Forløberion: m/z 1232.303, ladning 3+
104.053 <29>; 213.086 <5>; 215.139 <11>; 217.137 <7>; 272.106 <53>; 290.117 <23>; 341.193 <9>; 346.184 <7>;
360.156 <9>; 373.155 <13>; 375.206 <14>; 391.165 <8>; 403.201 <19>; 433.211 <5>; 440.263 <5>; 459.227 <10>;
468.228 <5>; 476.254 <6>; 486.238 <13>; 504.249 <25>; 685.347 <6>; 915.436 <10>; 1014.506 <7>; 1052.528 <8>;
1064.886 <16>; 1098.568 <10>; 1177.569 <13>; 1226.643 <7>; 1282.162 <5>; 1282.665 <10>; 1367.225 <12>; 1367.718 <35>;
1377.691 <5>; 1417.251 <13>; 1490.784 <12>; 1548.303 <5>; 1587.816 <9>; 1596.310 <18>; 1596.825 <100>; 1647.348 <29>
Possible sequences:
#1 ASMITPDFVGLTFLVHAGKNFATVYVTENMVGHK (confidence 90%)
Modifications: none
Chemical formula: C169H260N42O47S2
Theoretical neutral mass: 3693.8687 Da
Source protein: Small ribosomal subunit protein uS19 (rpsS, B2UMT6)
Organism: Akkermansia muciniphila
Order not fixed by the main ion series: A1-M3, P6-V9, G10-L11, T12-A22, T23-V24, T27-E28, N29-M30, G32-K34
Assigned peaks:
mz,ion
104.053,imm. M
213.086,int. PD
215.139,int. IT
272.106,b3-H2O
290.117,b3
341.193,y3
360.156,int. PDF
375.206,a4
403.201,b4
433.211,int. SMIT
440.263,y4
459.227,int. PDFV
476.254,a5
486.238,b5-H2O
504.249,b5
685.347,y6
915.436,y8
1014.506,y9
1177.569,y10
1282.162,y23²⁺
1282.665,y23²⁺+i
1367.225,y25²⁺
1367.718,y25²⁺+i
1377.691,y12
1587.816,y29-NH3²⁺
1596.310,y29²⁺

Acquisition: Organism(s): Akkermansia muciniphila ATCC BAA-835. Recorded for this sample: strain: MucT (ATCC BAA-835); material: cells; medium: basal medium; treatment: vehicle control; time: 21 h. Digestion enzyme: trypsin. Acquisition: HCD on Orbitrap Exploris 480.